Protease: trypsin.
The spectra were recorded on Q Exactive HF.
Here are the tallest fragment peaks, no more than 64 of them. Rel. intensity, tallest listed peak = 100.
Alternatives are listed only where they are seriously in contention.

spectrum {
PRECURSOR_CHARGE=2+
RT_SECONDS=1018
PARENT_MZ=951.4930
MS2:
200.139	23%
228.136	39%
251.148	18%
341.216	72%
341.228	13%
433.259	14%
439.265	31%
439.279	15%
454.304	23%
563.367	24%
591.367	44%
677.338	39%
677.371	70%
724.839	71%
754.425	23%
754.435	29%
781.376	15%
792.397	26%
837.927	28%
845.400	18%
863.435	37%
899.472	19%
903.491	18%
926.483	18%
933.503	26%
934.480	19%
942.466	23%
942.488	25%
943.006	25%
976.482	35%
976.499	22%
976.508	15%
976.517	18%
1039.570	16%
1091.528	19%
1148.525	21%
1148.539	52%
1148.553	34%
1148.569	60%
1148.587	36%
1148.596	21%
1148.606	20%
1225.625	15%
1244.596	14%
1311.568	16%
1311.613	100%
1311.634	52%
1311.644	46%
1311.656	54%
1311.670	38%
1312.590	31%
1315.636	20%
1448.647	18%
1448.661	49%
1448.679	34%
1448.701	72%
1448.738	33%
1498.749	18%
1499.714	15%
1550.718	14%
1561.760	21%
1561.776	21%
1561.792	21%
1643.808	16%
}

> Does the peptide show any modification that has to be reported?
None to report.

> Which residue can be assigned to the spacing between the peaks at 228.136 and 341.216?
It works out to 113.080, which fits leucine or isoleucine (L/I) (residue mass 113.084).

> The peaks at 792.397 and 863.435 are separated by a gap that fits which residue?
Observed difference: 71.038. Matching residue: alanine (A). Residue mass: 71.037.

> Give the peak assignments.
a2 = 200.139; b2 = 228.136; b3 = 341.216; b4 = 454.304; a5 = 563.367; b5 = 591.367; y13^2 = 724.839; b6 = 754.425; y14^2 = 781.376; y7 = 792.397; y15^2 = 837.927; y8-H2O = 845.400; y8 = 863.435; b8 = 926.483; precursor-H2O^2 = 942.488; y9 = 976.508; b9 = 1039.570; y10 = 1091.528; y11 = 1148.553; b11 = 1225.625; y12 = 1311.613; y13 = 1448.679; y14 = 1561.760

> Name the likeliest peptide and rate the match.
NLILHYGDLADSSNLTR, confident, 99%

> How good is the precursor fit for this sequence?
The mass error is +3.8 ppm, as the calculated m/z is 951.4894.